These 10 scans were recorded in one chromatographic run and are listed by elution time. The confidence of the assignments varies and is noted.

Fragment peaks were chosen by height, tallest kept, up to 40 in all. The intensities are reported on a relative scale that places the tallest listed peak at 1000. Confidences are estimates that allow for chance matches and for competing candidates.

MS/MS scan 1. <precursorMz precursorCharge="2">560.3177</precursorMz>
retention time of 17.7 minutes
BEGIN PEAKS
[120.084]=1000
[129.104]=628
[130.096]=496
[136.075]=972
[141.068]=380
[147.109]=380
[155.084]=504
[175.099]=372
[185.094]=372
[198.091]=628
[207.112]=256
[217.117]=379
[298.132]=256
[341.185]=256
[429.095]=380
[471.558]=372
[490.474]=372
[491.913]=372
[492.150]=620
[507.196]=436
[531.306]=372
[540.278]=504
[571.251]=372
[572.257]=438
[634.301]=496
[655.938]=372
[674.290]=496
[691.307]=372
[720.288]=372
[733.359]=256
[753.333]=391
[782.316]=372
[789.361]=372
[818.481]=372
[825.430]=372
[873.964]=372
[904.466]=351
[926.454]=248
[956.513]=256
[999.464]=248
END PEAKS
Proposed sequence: not identified

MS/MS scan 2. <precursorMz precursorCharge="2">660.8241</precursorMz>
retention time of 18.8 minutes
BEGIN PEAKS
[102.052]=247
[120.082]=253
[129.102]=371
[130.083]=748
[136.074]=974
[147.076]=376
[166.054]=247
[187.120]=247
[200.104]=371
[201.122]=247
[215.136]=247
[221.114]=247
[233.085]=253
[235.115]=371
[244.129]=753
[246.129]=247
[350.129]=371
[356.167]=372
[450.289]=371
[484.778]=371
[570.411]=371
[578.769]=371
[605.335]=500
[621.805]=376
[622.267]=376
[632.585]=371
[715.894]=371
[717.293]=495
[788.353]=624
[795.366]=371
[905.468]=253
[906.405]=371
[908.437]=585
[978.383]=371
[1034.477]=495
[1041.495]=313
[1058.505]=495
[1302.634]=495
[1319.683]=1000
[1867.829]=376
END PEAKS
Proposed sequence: no reliable match

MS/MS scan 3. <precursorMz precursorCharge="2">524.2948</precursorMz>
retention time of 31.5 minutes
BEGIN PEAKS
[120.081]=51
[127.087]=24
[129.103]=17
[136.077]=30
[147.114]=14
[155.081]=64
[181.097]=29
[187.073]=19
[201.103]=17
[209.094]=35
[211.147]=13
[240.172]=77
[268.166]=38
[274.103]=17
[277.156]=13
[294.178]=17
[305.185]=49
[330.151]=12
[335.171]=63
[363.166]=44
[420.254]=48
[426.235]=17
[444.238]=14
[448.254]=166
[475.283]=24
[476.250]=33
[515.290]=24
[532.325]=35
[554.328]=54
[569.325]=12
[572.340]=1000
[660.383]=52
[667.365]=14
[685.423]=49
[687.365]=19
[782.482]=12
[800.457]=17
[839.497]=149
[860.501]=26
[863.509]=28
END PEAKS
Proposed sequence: (pyro)-QPGPLPGIGTK
ID confidence: secure
Matched peaks: y6 (572.340) | a5 (448.254) | y9 (839.497) | internal PG (155.081) | a4 (335.171) | y6-H2O (554.328) | y3 (305.185) | y7 (685.423) | y9++ (420.254) | b4 (363.166) | internal GPL (268.166) | b2 (209.094) | b5 (476.250) | a2 (181.097) | y5 (475.283) | p-H2O++ (515.290) | internal PG-CO (127.087) | y1-H2O (129.103) | internal PGIGT (426.235) | y1 (147.114) | y8 (782.482)

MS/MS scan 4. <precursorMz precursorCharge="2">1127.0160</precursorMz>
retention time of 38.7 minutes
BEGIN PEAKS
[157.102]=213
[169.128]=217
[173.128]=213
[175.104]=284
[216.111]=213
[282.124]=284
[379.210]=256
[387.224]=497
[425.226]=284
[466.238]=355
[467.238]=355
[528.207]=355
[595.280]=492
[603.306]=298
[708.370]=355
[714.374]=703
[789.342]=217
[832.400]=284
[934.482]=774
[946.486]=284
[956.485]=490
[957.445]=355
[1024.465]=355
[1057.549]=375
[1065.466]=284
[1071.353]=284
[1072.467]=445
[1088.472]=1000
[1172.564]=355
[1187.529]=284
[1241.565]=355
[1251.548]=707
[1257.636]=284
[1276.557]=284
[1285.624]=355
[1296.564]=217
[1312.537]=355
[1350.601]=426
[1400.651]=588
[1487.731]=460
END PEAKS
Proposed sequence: no peptide assigned

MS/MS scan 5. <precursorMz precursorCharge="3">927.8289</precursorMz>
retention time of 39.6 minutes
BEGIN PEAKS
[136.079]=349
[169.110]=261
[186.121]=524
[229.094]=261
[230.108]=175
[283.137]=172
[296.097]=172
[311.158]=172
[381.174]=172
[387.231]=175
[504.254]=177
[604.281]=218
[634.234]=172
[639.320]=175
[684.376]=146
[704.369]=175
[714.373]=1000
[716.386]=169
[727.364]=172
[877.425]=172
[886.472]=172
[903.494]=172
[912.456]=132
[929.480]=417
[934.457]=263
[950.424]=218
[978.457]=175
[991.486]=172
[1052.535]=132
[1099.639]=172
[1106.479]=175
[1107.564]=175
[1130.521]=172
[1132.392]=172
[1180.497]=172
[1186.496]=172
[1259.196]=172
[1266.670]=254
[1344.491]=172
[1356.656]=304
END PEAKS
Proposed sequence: no peptide assigned

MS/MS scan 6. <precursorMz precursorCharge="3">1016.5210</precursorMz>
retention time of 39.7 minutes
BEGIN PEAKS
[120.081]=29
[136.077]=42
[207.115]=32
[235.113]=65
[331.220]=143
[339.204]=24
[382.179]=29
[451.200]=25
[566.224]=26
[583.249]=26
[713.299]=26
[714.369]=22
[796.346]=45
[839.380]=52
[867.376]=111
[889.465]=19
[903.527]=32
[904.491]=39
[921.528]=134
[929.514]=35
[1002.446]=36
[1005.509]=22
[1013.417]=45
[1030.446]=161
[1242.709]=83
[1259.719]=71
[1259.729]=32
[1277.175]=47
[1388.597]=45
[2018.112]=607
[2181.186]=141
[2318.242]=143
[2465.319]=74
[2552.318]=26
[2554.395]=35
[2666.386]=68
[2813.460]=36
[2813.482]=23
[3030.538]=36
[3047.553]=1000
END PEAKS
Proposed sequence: AYFNSFHYPFNISTVPLQPAPLPDRR
ID confidence: probable
Matched peaks: p (3047.553) | y18 (2018.112) | b8 (1030.446) | y2 (331.220) | y20 (2318.242) | y19 (2181.186) | y8 (921.528) | b7 (867.376) | y11-NH3 (1242.709) | y21 (2465.319) | y11 (1259.719) | y23 (2666.386) | a7 (839.380) | b11 (1388.597) | b8-NH3 (1013.417) | Y immonium (136.077) | y8-NH3 (904.491) | a8 (1002.446) | y24 (2813.460) | a2 (207.115) | y8-H2O (903.527) | F immonium (120.081) | b3 (382.179) | b5-NH3 (566.224) | b5 (583.249) | y22 (2552.318) | b6-NH3 (713.299) | internal PLQ (339.204) | y23+++ (889.465)

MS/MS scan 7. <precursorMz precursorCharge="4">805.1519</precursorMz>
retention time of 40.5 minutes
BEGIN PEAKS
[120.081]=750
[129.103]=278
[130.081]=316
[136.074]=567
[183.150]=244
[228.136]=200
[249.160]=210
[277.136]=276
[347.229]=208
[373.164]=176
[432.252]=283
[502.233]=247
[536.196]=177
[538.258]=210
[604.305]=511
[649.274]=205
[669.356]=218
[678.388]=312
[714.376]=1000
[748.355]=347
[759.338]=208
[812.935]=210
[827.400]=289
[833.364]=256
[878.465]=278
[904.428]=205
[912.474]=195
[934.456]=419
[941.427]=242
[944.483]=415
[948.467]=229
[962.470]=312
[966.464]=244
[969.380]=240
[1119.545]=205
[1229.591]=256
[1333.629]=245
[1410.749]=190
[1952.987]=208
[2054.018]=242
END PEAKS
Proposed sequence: IYDEQVLTMATEEAVNTSSKETVMTVSLK
ID confidence: probable
Matched peaks: Y immonium (136.074) | b8-H2O (944.483) | b6 (748.355) | y6 (678.388) | b8 (962.470) | y1-H2O (129.103) | y19 (2054.018) | a2 (249.160) | y3 (347.229) | y18 (1952.987) | b5 (649.274) | y21-H2O++ (1119.545) | y17++ (912.474) | y13 (1410.749) | internal YDEQ (536.196)

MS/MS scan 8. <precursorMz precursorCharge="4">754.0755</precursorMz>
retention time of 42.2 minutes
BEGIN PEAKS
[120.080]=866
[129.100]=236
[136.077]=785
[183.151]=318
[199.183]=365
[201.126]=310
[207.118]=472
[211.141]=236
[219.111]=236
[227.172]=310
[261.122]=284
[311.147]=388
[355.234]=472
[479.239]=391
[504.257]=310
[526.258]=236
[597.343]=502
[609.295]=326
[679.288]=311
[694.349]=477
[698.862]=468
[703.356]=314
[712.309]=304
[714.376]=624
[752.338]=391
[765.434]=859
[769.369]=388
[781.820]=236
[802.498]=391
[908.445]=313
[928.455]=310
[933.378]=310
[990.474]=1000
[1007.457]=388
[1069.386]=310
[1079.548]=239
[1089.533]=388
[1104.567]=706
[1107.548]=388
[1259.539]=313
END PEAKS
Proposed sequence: no peptide assigned

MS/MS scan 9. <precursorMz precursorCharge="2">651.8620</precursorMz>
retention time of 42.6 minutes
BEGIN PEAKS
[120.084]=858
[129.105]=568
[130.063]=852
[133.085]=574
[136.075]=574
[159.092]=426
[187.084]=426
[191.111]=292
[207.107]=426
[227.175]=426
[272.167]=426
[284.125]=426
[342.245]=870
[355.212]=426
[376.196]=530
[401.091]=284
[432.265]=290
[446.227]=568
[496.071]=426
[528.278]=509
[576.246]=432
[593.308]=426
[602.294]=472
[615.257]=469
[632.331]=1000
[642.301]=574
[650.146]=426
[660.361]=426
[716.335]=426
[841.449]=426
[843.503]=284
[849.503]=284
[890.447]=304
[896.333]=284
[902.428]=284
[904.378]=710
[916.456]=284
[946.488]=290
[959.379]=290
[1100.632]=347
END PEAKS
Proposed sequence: no reliable match

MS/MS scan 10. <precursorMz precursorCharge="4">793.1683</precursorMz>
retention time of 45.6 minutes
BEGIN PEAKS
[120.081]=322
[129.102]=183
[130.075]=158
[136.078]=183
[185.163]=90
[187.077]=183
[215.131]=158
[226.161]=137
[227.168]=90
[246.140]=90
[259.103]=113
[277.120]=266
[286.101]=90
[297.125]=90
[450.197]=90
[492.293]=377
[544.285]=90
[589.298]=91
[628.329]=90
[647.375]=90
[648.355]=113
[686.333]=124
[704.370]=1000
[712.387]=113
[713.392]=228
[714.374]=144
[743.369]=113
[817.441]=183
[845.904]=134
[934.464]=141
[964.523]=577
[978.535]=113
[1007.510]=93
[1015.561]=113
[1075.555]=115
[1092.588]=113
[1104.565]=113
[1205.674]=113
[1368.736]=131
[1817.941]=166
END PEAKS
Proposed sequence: (ac)-SFLPKFAGFQNHAEGKYLQFLPDGFLR
ID confidence: probable
Matched peaks: y6 (704.370) | y8 (964.523) | y4 (492.293) | F immonium (120.081) | b2 (277.120) | Y immonium (136.078) | y7 (817.441) | y11 (1368.736) | y9-NH3 (1075.555) | b2-H2O (259.103) | internal PKFAGF (648.355) | y9 (1092.588) | y10 (1205.674) | y5-H2O (589.298)

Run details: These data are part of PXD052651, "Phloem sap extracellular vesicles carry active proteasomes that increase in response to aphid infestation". Organism(s): Cucumis melo var. momordica. Sample details: material: phloem sap extracellular vesicles. The digesting enzyme was trypsin. Source instrument: TripleTOF 5600.